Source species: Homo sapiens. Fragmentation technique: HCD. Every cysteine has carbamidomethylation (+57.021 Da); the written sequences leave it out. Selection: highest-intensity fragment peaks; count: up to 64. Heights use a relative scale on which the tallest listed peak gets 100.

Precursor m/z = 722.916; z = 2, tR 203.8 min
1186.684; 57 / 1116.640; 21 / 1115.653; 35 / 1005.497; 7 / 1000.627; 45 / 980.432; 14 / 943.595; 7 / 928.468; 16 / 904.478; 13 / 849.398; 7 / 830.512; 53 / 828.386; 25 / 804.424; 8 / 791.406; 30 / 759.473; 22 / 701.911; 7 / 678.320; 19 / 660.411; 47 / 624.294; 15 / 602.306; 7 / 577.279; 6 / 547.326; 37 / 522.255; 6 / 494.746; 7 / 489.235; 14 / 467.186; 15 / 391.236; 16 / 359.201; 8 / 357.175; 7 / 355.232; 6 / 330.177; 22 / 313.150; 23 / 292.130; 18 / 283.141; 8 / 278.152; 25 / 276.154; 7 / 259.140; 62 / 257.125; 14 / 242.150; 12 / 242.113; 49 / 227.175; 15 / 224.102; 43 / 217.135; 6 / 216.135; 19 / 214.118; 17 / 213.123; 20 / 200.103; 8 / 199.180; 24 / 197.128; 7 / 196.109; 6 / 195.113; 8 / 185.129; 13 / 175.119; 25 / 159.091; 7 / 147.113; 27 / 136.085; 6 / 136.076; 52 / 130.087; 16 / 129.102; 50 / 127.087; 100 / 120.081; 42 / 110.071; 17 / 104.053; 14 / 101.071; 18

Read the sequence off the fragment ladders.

Given a precursor m/z of 722.916 and a charge of 2+, the neutral mass equals 1443.817 Da.

The y ions, taken from the C-terminus, build up from water plus a proton (19.018):
y1 147.113: +128.095 = K
y2 278.152: +131.039 = M
y3 391.236: +113.084 = L/I
y? 547.326: +156.090 = a mass that would fit R, or G + V
y? 660.411: +113.085 = L/I
y? 759.473: +99.062 = V
y? 830.512: +71.039 = A
y? 943.595: +113.083 = L/I
y? 1000.627: +57.032 = G
y? 1115.653: +115.026 = D
y? 1186.684: +71.031 = A
Remainder from the last y ion to MH+: 258.14 = an unresolved gap

With a proton (1.007) as the starting point, the b ladder from the N-terminus reads:
b? 259.140: +258.133 = an unresolved gap
b? 330.177: +71.037 = A

From these steps alone: {258.133}ADGLAVL{156.090}LMK. Each L may be isoleucine.

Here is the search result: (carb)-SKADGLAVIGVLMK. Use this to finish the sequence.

The gap of 258.133 is (carb)-SK, calculated 258.133.
The gap of 156.090 is GV, calculated 156.090.
Calculated mass 1443.812 Da; observed 1443.817 Da.

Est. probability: 0.95
Marked peaks: immonium M at 104.053, y1-H2O at 129.102, y1-NH3 at 130.087, y1 at 147.113, int LA at 185.129, b2-NH3 at 242.113, int GLA at 242.150, b2 at 259.140, y2 at 278.152, b3-NH3 at 313.150, b3 at 330.177, int ADGL at 357.175, y3 at 391.236, y5 at 547.326, y6 at 660.411, y7 at 759.473, y8 at 830.512, y9 at 943.595, y10 at 1000.627, y11 at 1115.653, y12 at 1186.684